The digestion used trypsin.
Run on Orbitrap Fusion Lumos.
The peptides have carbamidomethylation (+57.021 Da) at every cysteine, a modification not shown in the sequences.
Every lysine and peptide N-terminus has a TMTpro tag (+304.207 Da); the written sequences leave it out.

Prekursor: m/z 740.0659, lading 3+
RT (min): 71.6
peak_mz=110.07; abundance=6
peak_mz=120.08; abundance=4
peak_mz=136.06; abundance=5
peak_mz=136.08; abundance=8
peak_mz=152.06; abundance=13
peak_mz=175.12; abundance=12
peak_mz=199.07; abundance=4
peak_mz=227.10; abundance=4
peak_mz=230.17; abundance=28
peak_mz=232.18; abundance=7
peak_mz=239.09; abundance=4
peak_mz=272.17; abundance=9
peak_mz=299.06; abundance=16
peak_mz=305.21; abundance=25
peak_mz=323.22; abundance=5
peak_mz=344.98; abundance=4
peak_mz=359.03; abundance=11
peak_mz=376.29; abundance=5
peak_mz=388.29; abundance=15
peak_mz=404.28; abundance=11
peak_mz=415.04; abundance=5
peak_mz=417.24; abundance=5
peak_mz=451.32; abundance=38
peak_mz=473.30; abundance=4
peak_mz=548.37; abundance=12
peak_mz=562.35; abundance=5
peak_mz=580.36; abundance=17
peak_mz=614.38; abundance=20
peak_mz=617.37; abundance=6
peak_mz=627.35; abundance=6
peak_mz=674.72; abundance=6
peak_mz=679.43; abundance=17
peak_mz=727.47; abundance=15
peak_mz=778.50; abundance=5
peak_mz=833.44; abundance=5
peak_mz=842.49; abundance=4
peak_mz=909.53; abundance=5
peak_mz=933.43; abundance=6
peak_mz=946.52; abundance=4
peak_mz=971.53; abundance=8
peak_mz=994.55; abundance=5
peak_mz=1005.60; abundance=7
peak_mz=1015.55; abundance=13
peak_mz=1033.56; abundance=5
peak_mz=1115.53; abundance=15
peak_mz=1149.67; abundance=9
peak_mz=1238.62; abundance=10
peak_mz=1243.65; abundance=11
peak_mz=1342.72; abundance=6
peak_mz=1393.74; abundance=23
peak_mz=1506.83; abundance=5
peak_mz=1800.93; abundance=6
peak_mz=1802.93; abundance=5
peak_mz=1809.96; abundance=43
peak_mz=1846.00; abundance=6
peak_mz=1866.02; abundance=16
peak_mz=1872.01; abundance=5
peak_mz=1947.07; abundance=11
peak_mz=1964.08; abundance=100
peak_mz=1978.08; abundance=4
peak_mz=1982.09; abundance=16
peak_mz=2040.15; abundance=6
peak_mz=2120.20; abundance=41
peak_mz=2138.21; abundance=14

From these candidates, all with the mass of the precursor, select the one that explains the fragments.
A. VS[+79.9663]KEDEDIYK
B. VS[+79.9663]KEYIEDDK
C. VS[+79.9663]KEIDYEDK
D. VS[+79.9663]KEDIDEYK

A = VS[+79.9663]KEDEDIYK. The number of matched b and y ions is 6 for A, 2 for B, 2 for C and 4 for D.

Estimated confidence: secure, 99%
Marked peaks:
- Imm-Y, 136.08
- whole tag, 305.21
- a1, 376.29
- b1, 404.28
- y1, 451.32
- b2-H3PO4, 473.30
- y2, 614.38
- y3, 727.47
- y4, 842.49
- y5, 971.53
- b5-H3PO4, 1149.67
- b7-H3PO4, 1393.74
- b8-H3PO4, 1506.83